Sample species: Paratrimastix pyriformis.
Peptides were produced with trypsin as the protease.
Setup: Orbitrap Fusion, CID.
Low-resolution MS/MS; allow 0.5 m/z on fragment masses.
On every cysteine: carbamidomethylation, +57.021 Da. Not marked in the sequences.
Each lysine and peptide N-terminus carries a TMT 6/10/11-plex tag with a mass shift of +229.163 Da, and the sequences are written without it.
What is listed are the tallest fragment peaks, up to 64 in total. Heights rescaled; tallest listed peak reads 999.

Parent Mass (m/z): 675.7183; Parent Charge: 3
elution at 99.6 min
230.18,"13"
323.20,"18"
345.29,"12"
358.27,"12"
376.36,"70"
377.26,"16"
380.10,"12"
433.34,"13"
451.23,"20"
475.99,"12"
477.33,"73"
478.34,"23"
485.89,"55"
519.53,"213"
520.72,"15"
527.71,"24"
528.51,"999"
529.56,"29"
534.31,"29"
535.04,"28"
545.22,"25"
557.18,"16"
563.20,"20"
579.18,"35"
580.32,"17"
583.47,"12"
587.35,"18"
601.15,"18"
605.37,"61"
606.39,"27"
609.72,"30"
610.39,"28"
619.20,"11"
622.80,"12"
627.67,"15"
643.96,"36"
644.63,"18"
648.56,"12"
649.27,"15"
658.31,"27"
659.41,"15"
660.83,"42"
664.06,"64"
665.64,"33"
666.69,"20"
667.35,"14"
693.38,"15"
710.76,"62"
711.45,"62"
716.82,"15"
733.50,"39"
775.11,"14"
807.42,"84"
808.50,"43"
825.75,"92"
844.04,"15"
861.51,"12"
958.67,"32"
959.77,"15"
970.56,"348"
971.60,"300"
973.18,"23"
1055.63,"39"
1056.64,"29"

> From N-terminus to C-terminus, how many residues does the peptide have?
A total of 14 residues.

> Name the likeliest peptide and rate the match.
TIISYYPPQGAQTK
Chance of being right: 99%

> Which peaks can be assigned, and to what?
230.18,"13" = none
323.20,"18" = none
345.29,"12" = none
358.27,"12" = none
376.36,"70" = y1
377.26,"16" = y1 13C
380.10,"12" = none
433.34,"13" = none
451.23,"20" = none
475.99,"12" = none
477.33,"73" = y2
478.34,"23" = y2 13C
485.89,"55" = none
519.53,"213" = y8-H2O++
520.72,"15" = none
527.71,"24" = none
528.51,"999" = y8++
529.56,"29" = none
534.31,"29" = b7++
535.04,"28" = none
545.22,"25" = none
557.18,"16" = none
563.20,"20" = none
579.18,"35" = none
580.32,"17" = none
583.47,"12" = none
587.35,"18" = none
601.15,"18" = none
605.37,"61" = y3
606.39,"27" = y3 13C
609.72,"30" = none
610.39,"28" = none
619.20,"11" = none
622.80,"12" = none
627.67,"15" = none
643.96,"36" = none
644.63,"18" = none
648.56,"12" = none
649.27,"15" = none
658.31,"27" = none
659.41,"15" = none
660.83,"42" = none
664.06,"64" = none
665.64,"33" = none
666.69,"20" = none
667.35,"14" = none
693.38,"15" = none
710.76,"62" = none
711.45,"62" = none
716.82,"15" = none
733.50,"39" = y5
775.11,"14" = none
807.42,"84" = b5
808.50,"43" = b5 13C
825.75,"92" = b13++
844.04,"15" = none
861.51,"12" = none
958.67,"32" = y7
959.77,"15" = y7 13C
970.56,"348" = b6
971.60,"300" = none
973.18,"23" = none
1055.63,"39" = y8
1056.64,"29" = y8 13C

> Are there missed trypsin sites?
It has none.